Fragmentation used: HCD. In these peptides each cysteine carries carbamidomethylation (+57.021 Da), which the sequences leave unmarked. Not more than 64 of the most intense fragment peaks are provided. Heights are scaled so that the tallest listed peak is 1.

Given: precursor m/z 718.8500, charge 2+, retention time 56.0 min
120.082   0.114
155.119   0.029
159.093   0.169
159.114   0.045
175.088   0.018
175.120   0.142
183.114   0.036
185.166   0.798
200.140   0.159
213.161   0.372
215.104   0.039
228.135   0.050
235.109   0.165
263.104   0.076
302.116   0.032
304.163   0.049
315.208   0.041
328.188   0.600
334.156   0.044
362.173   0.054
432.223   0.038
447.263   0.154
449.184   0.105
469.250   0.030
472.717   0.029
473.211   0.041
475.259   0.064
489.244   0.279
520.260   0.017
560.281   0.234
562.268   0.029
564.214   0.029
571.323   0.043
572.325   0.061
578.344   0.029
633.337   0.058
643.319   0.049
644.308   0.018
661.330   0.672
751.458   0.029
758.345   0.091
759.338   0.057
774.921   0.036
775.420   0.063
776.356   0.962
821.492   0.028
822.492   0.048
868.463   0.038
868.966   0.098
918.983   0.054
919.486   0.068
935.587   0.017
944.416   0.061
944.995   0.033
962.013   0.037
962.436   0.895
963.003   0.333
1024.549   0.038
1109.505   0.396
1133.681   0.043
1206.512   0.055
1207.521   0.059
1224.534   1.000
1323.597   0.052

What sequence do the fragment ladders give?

The 2+ precursor ion, m/z 718.8500, has neutral mass 1435.685 Da.

y series, C-terminal end first, starting from the mass of water plus a proton (19.018):
y1 175.120: +156.102 = R
y2 304.163: +129.043 = E
y3 432.223: +128.060 = Q
y4 489.244: +57.021 = G
y5 560.281: +71.037 = A
y 962.436: +402.155 = a gap (residues unknown)
y 1109.505: +147.069 = F
y 1224.534: +115.029 = D
y 1323.597: +99.063 = V
Interval from the last y ion to the full peptide (MH+): 113.10 = L/I

b ladder, starting at 1.007 for a proton, read from the N-terminus:
b2 213.161: +212.154 = a gap that may be L/I + V (this step gives no order)
b3 328.188: +115.027 = D
b4 475.259: +147.071 = F

So far the sequence reads LVDF[402.155]AGQER, with masses in place of the unread parts. L = Leu or Ile.

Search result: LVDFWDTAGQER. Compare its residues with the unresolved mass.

WDT weighs 402.154, for the gap of 402.155.
The peptide's calculated mass is 1435.673 Da.

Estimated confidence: very high
Marked peaks: y1+ = 175.12 | y2+ = 304.16 | y3+ = 432.22 | y4+ = 489.24 | y5+ = 560.28 | y8+ = 962.44 | y9+ = 1109.51 | y10+ = 1224.53 | y11+ = 1323.60 | b2+ = 213.16 | b3+ = 328.19 | b4+ = 475.26 | y6-NH3+ = 644.31 | y8-H2O++ = 472.72 | y8-NH3++ = 473.21 | y10-H2O+ = 1206.51 | a2+ = 185.17 | a4+ = 447.26 | int VD = 215.10 | int DF-CO = 235.11 | int DF = 263.10 | int WD = 302.12 | int FW = 334.16 | int VDF = 362.17 | int DFW = 449.18 | int DFWD = 564.21 | immonium F = 120.08 | immonium W = 159.09 | y10-H2O+ M+1 = 1207.52